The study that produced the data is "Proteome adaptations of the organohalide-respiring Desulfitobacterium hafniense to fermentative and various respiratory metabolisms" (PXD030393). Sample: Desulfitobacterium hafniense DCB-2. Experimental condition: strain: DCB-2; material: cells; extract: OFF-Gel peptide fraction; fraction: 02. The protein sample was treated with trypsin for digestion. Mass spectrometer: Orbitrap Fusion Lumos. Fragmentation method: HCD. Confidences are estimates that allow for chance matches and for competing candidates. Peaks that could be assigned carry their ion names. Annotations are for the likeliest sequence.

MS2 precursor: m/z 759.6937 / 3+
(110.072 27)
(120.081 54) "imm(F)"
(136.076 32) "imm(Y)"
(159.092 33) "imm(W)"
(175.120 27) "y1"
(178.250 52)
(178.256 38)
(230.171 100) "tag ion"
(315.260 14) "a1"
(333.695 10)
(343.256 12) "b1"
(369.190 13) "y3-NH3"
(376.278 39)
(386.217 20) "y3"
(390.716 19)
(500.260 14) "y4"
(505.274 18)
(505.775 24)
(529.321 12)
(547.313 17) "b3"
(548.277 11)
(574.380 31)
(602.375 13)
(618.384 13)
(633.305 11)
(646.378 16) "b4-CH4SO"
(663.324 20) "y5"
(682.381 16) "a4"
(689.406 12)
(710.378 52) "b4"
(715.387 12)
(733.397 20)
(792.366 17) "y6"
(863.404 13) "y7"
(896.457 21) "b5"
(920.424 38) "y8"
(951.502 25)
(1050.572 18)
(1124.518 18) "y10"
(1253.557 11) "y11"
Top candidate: (tmt)-IM(ox)GYWQEGFGAEYNPNR (almost certain)
Share of listed intensity explained: 58%
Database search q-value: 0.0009
Taxon: Desulfitobacterium hafniense
Probable co-eluting peptide: (tmt)-DLTSSFAVITGHEDPTK(tmt) [z=3] - y1 376.278, y3 574.380, y4 689.406, b5 733.397, b7 951.502, b8 1050.572